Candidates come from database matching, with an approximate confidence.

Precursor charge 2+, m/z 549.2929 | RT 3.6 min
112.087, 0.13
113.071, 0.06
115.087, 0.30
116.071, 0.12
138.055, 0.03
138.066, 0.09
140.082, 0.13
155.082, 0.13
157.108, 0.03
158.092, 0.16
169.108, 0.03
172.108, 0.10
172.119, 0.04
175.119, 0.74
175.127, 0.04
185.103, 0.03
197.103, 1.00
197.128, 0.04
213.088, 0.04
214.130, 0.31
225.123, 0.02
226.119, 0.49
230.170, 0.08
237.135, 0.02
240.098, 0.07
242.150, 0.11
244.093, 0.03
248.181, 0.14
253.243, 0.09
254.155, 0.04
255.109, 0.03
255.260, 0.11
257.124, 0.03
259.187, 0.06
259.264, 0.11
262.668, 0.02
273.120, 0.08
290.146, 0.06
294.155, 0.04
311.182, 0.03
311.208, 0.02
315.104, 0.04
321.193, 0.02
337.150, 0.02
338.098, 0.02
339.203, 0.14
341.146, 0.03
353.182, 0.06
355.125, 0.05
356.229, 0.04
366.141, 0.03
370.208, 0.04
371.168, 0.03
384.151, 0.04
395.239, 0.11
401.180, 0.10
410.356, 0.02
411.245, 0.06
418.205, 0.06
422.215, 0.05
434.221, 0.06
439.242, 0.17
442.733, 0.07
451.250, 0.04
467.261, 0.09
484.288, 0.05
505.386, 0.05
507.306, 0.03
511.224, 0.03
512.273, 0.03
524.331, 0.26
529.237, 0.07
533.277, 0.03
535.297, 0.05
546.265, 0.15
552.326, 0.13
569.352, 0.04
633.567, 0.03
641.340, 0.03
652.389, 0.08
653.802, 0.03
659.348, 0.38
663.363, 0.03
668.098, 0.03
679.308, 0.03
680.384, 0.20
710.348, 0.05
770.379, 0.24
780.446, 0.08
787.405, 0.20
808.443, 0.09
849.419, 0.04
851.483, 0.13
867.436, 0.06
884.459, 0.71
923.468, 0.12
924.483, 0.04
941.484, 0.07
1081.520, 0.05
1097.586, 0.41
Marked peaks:
| m/z | ion |
|---|---|
| 175.119 | y1 |
| 290.146 | y2 |
| 418.205 | y3 |
| 546.265 | y4 |
| 659.348 | y5 |
| 787.405 | y6 |
| 884.459 | y7 |
| 442.733 | y7^2 |
| 214.130 | b2 |
| 311.182 | b3 |
| 439.242 | b4 |
| 552.326 | b5 |
| 680.384 | b6 |
| 808.443 | b7 |
| 923.468 | b8 |
| 157.108 | y1-18 |
| 158.092 | y1-17 |
| 273.120 | y2-17 |
| 401.180 | y3-17 |
| 529.237 | y4-17 |
| 641.340 | y5-18 |
| 770.379 | y6-17 |
| 867.436 | y7-17 |
| 434.221 | y7-17^2 |
| 512.273 | y8-17^2 |
| 197.103 | b2-17 |
| 294.155 | b3-17 |
| 422.215 | b4-17 |
| 535.297 | b5-17 |
| 663.363 | b6-17 |
| 411.245 | a4 |
| 524.331 | a5 |
| 652.389 | a6 |
| 780.446 | a7 |
| 1097.586 | prec |
| 226.119 | int PQ |
| 242.150 | int QL |
| 244.093 | int QD |
| 257.124 | int QQ |
| 339.203 | int PQL |
| 370.208 | int QLQ |
| 467.261 | int PQLQ |
| 710.348 | int PQLQQD |
| 112.087 | Imm-R-17 |
First choice: GRPQLQQDR - 0.99
Modifications: none | Molecular formula: C44H76N18O15 | Monoisotopic mass: 1096.5738 Da | Matched intensity: 70% | Cleavages seen: 7 of 8 | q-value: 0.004 | Species: Pisum sativum

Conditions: The sample comes from Lathyrus oleraceus subsp. oleraceus. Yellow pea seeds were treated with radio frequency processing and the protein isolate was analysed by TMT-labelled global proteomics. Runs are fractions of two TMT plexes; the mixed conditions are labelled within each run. Digestion protease: trypsin. The instrument used was Q Exactive.